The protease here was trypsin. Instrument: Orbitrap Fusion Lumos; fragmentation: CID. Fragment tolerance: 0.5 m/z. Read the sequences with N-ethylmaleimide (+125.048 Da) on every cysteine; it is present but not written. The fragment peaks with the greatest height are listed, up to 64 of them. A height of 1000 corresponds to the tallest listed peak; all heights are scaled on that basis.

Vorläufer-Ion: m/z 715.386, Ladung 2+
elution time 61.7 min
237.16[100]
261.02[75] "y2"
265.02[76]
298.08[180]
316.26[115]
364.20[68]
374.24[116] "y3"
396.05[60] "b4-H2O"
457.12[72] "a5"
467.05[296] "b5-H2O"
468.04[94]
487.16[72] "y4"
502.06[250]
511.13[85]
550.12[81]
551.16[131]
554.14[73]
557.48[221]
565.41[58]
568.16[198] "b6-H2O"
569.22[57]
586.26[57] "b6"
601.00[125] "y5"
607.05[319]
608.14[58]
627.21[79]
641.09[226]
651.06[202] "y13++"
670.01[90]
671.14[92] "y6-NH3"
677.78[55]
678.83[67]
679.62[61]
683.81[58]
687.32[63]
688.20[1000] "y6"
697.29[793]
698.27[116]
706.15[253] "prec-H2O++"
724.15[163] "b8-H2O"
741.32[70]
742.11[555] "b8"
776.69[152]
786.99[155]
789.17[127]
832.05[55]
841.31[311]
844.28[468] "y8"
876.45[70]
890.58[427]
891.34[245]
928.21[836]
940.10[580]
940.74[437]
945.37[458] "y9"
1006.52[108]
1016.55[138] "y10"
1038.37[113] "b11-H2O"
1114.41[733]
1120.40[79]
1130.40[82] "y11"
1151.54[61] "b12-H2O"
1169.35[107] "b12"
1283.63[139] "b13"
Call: EGLNATGVSNLLNK (99%)
Elemental formula: C60H104N18O22
Explained intensity: 38%